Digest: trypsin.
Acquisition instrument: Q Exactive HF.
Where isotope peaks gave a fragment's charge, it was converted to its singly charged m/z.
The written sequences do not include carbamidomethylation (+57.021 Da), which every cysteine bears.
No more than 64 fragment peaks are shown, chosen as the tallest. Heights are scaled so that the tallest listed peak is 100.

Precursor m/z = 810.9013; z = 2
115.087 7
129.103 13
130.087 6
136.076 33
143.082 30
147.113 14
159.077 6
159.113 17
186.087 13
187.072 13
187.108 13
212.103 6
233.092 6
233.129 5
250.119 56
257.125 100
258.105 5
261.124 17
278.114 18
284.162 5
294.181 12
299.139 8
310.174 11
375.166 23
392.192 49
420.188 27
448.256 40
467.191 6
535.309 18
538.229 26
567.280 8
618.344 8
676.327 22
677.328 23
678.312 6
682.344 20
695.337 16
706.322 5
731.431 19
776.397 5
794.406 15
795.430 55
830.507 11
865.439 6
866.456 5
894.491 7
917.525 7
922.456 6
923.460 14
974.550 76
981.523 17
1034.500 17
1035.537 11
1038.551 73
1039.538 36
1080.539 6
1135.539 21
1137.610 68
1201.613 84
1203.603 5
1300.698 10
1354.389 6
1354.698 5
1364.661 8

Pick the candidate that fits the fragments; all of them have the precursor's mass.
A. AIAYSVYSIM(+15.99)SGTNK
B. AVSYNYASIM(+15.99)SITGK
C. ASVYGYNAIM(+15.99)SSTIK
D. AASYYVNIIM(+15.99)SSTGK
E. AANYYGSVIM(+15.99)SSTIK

Select E (AANYYGSVIM(+15.99)SSTIK). b and y ions matched: 1 for A, 2 for B, 6 for C, 2 for D and 11 for E.

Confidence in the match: 0.99
Ions assigned:
147.113: y1
535.309: y5
682.344: y6
795.430: y7
894.491: y8
981.523: y9
1038.551: y10
1201.613: y11
143.082: b2
257.125: b3
420.188: b4
129.103: y1-18
130.087: y1-17
618.344: y6-64
731.431: y7-64
917.525: y9-64
974.550: y10-64
1137.610: y11-64
115.087: a2
392.192: a4
136.076: imm. Y